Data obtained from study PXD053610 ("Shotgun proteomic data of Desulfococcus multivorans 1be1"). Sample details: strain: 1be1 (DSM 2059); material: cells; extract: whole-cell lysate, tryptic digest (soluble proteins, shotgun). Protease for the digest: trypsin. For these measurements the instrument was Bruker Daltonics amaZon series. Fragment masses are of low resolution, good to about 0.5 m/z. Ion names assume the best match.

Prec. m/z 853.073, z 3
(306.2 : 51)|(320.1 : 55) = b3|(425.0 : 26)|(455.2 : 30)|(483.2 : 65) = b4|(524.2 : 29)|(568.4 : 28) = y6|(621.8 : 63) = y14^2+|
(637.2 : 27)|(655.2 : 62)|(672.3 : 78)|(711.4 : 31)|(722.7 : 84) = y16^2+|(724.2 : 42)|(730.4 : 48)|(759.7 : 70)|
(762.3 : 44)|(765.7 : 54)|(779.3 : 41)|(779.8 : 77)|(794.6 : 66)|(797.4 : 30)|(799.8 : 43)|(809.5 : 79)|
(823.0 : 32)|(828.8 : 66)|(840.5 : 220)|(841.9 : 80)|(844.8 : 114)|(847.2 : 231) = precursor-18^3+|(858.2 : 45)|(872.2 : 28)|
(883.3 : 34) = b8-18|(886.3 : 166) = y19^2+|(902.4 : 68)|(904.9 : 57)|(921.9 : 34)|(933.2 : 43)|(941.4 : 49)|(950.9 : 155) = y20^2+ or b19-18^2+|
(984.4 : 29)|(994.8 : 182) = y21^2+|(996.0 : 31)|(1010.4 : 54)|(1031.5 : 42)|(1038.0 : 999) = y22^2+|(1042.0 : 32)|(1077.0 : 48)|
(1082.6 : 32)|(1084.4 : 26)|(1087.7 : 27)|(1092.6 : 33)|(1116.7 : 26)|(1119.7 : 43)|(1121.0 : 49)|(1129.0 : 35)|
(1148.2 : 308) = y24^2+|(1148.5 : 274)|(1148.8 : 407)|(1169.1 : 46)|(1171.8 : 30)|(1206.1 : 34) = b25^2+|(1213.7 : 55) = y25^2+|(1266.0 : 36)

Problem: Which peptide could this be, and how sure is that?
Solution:
#1 MMGYSSEDVLSDGGFGALTAHAGVGK (0.99)

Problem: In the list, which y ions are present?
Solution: y6, y14, y16, y19, y21, y22, y24 and y25.